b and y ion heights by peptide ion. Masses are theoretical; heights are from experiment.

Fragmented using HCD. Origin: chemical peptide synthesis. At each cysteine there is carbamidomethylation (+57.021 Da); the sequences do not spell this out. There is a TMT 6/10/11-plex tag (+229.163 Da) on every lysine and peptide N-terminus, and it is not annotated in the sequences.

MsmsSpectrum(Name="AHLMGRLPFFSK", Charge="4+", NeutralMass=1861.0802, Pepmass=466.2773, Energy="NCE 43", mzs=[219.637,276.179,299.176,301.207,336.871,341.699,369.222,370.210,376.276,427.752,438.266,448.260,463.308,484.294,504.802,551.350,553.329,590.856,610.376,626.863,656.376,682.391,712.918,739.412,757.445,854.497,967.581], intensities=[210,80,280,810,50,20,30,20,410,50,1000,610,830,20,110,130,80,90,230,50,160,30,30,20,70,90,20], ion=["b2²⁺","b3²⁺","b6³⁺","b1","b7³⁺","b4²⁺","b8³⁺","b5²⁺","y1","y5²⁺","b2","b6²⁺","y2","y6²⁺","b7²⁺","b3","b8²⁺","y8²⁺","y3","b9²⁺","y9²⁺","b4","y10²⁺","b5","y4","y5","y6"])

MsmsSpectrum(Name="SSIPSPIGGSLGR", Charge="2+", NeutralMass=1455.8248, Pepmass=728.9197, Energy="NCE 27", mzs=[175.119,232.140,317.202,345.224,404.234,432.257,517.318,546.299,614.371,701.403,756.436,843.468,911.540,940.521,1053.605,1140.637,1225.699,1282.720], intensities=[70,20,160,20,280,10,1000,50,20,150,80,30,60,760,60,90,20,30], ion=["y1","y2","b1","y3","b2","y4","b3","y6","b4","b5","y8","y9","b7","y10","y11","y12","b11","b12"])

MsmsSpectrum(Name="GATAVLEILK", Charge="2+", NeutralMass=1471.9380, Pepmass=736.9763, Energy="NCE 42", mzs=[287.192,358.229,376.276,459.276,489.360,530.314,602.444,629.382,731.486,742.466,844.570,871.509,943.639,984.593,1014.676,1097.677,1115.724,1186.761], intensities=[450,490,1000,560,460,930,220,710,160,350,180,610,70,170,50,60,40,10], ion=["b1","b2","y1","b3","y2","b4","y3","b5","y4","b6","y5","b7","y6","b8","y7","b9","y8","y9"])

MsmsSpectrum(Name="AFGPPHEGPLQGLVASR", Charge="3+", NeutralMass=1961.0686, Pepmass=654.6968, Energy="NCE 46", mzs=[175.119,262.151,301.207,333.188,418.734,432.257,448.276,483.256,505.297,511.766,602.350,730.421,843.505,940.557,997.579,1126.621], intensities=[60,20,90,20,30,20,110,20,1000,30,80,30,10,20,50,20], ion=["y1","y2","b1","y3","b6²⁺","y4","b2","b7²⁺","b3","b8²⁺","b4","y7","y8","y9","y10","y11"])

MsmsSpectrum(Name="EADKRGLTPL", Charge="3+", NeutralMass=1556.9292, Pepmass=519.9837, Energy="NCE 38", mzs=[132.102,229.155,330.202,359.213,430.250,451.771,507.337,529.822,545.277,558.332,564.851,600.369,614.874,665.398], intensities=[30,780,60,80,40,40,1000,30,760,20,40,110,50,120], ion=["y1","y2","y3","b1","b2","b4²⁺","y7²⁺","b5²⁺","b3","b6²⁺","y8²⁺","y9²⁺","b7²⁺","b8²⁺"])

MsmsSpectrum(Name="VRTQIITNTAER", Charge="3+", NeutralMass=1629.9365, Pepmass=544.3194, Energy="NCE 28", mzs=[175.119,243.174,293.697,304.162,329.239,346.172,357.727,375.199,402.714,414.269,470.811,476.246,578.356,586.387,628.880,664.398,691.337,728.920,804.421,917.505,1045.564], intensities=[1000,100,110,30,20,60,190,50,30,120,260,80,230,40,320,340,380,650,170,40,30], ion=["y1","b2²⁺","b3²⁺","y2","b1","y6²⁺","b4²⁺","y3","y7²⁺","b5²⁺","b6²⁺","y4","b8²⁺","b3","b9²⁺","b10²⁺","y6","b11²⁺","y7","y8","y9"])

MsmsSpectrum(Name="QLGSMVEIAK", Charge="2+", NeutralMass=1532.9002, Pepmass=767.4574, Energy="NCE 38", mzs=[358.229,376.276,447.313,471.313,528.334,560.397,615.366,689.440,746.407,788.508,845.475,919.548,974.518,1006.580,1063.602,1087.602,1158.639,1176.686], intensities=[1000,530,480,330,170,300,230,230,270,130,190,70,310,60,190,130,70,160], ion=["b1","y1","y2","b2","b3","y3","b4","y4","b5","y5","b6","y6","b7","y7","y8","b8","b9","y9"])

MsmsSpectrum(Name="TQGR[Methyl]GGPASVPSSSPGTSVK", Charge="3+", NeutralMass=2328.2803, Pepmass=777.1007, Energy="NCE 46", mzs=[331.218,332.216,343.711,372.222,376.276,400.732,409.253,449.259,459.276,475.344,484.777,516.298,528.293,562.376,577.828,588.327,626.354,663.424,669.870,686.415,713.386,720.445,800.458,817.498,904.530,968.547,991.562,1055.579,1078.594,1154.648,1175.647], intensities=[150,30,30,20,1000,60,50,60,160,320,160,120,500,380,110,30,20,130,30,50,50,260,30,360,40,40,40,90,30,60,50], ion=["b1","y4²⁺","b4²⁺","b5²⁺","y1","b6²⁺","y6²⁺","b7²⁺","b2","y2","b8²⁺","b3","b9²⁺","y3","b10²⁺","y10²⁺","b11²⁺","y4","b12²⁺","b4","b13²⁺","y5","b6","y6","y7","b8","y8","b9","y9","b10","y10"])

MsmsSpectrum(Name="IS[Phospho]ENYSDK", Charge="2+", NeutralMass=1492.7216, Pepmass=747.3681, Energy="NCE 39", mzs=[343.254,376.276,491.303,578.335,741.398,855.441,984.484], intensities=[360,1000,150,230,130,110,80], ion=["b1","y1","y2","y3","y4","y5","y6"])

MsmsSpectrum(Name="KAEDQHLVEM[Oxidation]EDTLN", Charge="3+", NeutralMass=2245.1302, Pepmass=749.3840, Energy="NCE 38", mzs=[133.061,246.145,394.258,451.771,515.800,584.330,587.428,640.872,690.406,754.927,787.508,828.445,902.535,950.480,1030.593,1167.652], intensities=[120,50,30,350,370,1000,30,490,230,160,20,20,100,20,80,20], ion=["y1","y2","b3²⁺","b4²⁺","b5²⁺","b6²⁺","b1","b7²⁺","b8²⁺","b9²⁺","b3","b10²⁺","b4","b12²⁺","b5","b6"])

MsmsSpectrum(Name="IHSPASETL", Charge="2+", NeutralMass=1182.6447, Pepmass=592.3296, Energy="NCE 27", mzs=[132.102,233.150,332.703,343.254,362.192,368.221,411.737,449.224,476.258,480.313,526.782,567.345,617.314,704.346,735.435,822.467,951.510], intensities=[30,280,20,30,20,210,130,20,770,130,1000,270,120,30,150,70,150], ion=["y1","y2","b4²⁺","b1","y3","b5²⁺","b6²⁺","y4","b7²⁺","b2","b8²⁺","b3","y6","y7","b5","b6","b7"])

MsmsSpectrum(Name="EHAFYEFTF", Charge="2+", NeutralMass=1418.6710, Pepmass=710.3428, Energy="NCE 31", mzs=[166.086,267.134,357.692,359.213,414.202,439.224,496.272,503.745,567.309,577.279,627.803,714.377,877.441,1006.483,1153.552], intensities=[100,230,440,60,20,300,210,1000,490,150,20,740,330,700,150], ion=["y1","y2","b4²⁺","b1","y3","b5²⁺","b2","b6²⁺","b3","b7²⁺","b8²⁺","b4","b5","b6","b7"])